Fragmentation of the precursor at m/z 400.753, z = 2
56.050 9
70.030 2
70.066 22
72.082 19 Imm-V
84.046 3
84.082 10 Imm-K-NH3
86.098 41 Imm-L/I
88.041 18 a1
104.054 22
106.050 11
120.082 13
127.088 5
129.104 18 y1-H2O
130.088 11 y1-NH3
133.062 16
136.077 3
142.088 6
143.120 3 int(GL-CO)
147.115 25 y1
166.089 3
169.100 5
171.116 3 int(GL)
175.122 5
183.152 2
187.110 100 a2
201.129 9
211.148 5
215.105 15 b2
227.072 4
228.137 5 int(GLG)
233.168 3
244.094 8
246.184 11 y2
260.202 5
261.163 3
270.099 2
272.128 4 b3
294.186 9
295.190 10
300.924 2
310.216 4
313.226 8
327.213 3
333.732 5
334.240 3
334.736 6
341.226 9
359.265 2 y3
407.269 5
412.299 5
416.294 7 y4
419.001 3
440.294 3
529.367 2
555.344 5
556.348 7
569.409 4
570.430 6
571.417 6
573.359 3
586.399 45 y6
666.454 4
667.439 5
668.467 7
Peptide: DVGLGLVK
Match probability: 0.99
Close rivals: nothing close
Formula: C36H65N9O11
Matched intensity: 54%
Bond coverage: 6 of 7
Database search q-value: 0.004
Termini: one end was not made by the enzyme
Stretches of unproven order: D1-V2

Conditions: The sample is from Homo sapiens. Sample details: strain: HK-2; material: cells; treatment: sodium oxalate. Proteolytic enzyme: trypsin. Data were collected with HCD fragmentation on Q Exactive.